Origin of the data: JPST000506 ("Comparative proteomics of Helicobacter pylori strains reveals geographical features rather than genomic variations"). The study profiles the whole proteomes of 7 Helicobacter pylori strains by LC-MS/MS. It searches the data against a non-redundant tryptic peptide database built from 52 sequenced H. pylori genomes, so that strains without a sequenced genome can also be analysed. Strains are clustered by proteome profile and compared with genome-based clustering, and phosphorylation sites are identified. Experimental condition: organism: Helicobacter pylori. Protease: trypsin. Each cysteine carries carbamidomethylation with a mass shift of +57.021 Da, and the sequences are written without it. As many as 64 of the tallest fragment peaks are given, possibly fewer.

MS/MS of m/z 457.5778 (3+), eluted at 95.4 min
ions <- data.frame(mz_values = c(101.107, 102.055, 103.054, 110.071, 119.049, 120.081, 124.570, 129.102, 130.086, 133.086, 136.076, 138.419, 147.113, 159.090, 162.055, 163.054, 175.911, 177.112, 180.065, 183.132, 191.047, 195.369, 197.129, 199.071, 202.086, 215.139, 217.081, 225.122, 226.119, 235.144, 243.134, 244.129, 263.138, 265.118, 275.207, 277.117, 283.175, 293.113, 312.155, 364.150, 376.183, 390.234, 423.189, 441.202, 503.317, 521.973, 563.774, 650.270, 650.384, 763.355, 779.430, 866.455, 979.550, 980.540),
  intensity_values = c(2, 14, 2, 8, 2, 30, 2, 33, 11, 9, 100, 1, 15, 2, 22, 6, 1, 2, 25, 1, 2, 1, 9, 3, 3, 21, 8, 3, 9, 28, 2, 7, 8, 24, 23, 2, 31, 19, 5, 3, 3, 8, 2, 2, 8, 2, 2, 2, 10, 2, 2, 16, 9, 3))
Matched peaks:
y_1 +K: 147.113
y_2 +K: 275.207
y_3 +D: 390.234
y_4 +L: 503.317
y_5 +F: 650.384
y_6 +E: 779.430
y_7 +S: 866.455
y_8 +L: 979.550
b_2 +VY: 263.138
y_1-H2O: 129.102
y_1-NH3: 130.086
a_2: 235.144
internal SE-H2O: 199.071
internal EL-CO: 215.139
internal SE: 217.081
internal EL-H2O: 225.122
internal EL: 243.134
internal DK: 244.129
internal YE-CO: 265.118
internal EF: 277.117
internal YE: 293.113
internal SEF: 364.150
internal FLD: 376.183
imm K: 101.107
imm E: 102.055
imm F: 120.081
imm Y: 136.076
Ranked matches:
- VYELSEFLDKK [0.99]
PTMs: none
Formula: C64H99N13O20
Calculated mass: 1369.7129 Da
Error: -1.0 ppm
Cleavages seen: 9 of 10
Precursor neutral mass: 1369.712 Da
Order not fixed by the main ion series: V1-Y2